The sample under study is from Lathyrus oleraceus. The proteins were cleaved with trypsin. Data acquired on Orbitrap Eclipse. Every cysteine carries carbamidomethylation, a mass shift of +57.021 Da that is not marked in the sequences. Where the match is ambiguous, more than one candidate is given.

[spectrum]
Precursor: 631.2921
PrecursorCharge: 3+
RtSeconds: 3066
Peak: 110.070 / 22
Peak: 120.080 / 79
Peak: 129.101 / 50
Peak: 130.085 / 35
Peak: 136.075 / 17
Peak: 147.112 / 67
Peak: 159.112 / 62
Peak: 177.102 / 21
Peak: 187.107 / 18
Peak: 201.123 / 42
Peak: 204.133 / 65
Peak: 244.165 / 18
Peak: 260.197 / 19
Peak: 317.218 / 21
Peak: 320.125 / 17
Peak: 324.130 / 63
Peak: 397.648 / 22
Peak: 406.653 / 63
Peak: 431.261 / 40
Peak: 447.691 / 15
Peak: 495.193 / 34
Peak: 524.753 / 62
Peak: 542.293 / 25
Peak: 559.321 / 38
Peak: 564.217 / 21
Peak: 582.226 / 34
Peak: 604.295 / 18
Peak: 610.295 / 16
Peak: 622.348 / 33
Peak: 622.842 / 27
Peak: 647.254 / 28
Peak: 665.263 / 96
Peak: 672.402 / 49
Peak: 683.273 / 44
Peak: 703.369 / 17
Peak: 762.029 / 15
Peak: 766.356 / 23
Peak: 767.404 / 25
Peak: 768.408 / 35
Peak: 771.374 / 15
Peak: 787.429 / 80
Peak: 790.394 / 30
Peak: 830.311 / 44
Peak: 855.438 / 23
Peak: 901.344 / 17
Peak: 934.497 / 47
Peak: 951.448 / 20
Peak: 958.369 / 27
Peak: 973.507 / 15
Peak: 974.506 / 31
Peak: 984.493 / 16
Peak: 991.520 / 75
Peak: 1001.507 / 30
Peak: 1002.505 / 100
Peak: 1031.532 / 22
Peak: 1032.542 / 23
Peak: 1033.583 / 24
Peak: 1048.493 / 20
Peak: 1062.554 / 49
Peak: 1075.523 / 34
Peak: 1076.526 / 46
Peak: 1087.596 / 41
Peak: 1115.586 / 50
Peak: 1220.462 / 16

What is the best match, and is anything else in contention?
HGENGSTM(+15.99)AGFDIQNIGK
Confidence in the match: confident

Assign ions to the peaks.
immonium H 110.070, immonium F 120.080, y1-H2O 129.101, y1-NH3 130.085, y1 147.112, y3++ 159.112, y2-NH3 187.107, y2 204.133, y3 317.218, int. TM(+15.99)A 320.125, b3 324.130, b8-H2O++ 406.653, y4 431.261, b5 495.193, y5-NH3 542.293, y5 559.321, b6-H2O 564.217, b6 582.226, b7-H2O 665.263, y6 672.402, b7 683.273, y7 787.429, b8 830.311, b9 901.344, y8 934.497, b10 958.369, y9-H2O 973.507, y9 991.520, y10 1062.554, b12 1220.462

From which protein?
Chloroplast protein import component Toc159 (Q9LKR1, Pisum sativum), residues 1282 to 1299 (shared; other genes: 3).

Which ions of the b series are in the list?
b3, b5, b6, b7, b8, b9, b10 and b12.

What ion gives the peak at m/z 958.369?
It is b10 at m/z 958.369: the first 10 residues (HGENGSTMAG), charge 1+.

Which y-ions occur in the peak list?
y1, y2, y3, y4, y5, y6, y7, y8, y9 and y10.